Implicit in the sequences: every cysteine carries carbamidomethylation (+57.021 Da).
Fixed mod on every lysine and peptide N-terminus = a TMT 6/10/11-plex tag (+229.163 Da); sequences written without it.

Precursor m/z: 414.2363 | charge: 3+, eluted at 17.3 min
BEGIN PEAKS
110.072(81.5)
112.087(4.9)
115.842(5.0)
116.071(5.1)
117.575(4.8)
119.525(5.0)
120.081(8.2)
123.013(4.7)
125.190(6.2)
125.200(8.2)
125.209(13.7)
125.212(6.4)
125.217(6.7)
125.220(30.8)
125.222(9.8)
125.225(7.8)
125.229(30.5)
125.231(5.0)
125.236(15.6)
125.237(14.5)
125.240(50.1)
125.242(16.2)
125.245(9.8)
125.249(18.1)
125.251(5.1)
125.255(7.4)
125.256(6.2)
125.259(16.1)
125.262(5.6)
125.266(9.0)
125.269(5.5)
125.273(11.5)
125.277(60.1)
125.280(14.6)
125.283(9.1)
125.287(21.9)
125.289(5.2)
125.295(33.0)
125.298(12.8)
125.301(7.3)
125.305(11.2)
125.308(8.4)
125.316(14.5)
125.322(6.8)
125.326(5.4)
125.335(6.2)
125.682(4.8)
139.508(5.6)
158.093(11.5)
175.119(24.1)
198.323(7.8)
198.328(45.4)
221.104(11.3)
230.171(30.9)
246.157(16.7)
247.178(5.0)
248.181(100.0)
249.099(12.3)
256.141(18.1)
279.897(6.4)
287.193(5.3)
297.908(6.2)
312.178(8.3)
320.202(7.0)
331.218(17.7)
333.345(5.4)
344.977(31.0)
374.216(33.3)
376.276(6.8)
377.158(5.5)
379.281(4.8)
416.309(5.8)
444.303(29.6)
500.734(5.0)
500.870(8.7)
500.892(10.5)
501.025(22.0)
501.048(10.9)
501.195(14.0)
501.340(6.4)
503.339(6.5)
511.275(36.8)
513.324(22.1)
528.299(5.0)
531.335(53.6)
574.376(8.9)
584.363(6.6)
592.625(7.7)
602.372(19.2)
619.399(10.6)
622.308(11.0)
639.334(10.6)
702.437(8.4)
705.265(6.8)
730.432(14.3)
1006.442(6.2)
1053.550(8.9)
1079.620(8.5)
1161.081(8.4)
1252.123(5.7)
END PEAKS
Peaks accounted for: 175.119 -> y1 +R | 246.157 -> y2 +A | 374.216 -> y3 +Q | 511.275 -> y4 +H | 256.141 -> y4^2 | 639.334 -> y5 +Q | 331.218 -> b1 +T | 444.303 -> b2 +L | 531.335 -> b3 +S | 602.372 -> b4 +A | 730.432 -> b5 +Q | 158.093 -> y1-NH3 | 622.308 -> y5-NH3 | 513.324 -> b3-H2O | 584.363 -> b4-H2O | 416.309 -> a2 | 503.339 -> a3 | 574.376 -> a4 | 702.437 -> a5 | 110.072 -> immonium H | 112.087 -> immonium R-NH3 | 230.171 -> tag ion
Rank 1: TLSAQHQAR (0.99)
Monoisotopic mass: 1239.6887 Da | Backbone bonds with an ion: 8 of 8 | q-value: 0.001 | Source protein: 78 kDa glucose-regulated protein (hspa5, A0A8C5ADZ0) | Protein positions: 300-308 | Neutral mass: 1239.687 Da

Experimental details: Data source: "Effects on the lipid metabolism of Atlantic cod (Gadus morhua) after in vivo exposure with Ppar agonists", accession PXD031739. Source organism: Gadus morhua. Sample conditions: material: liver. The digestion used trypsin. Instrument: Q Exactive, HCD.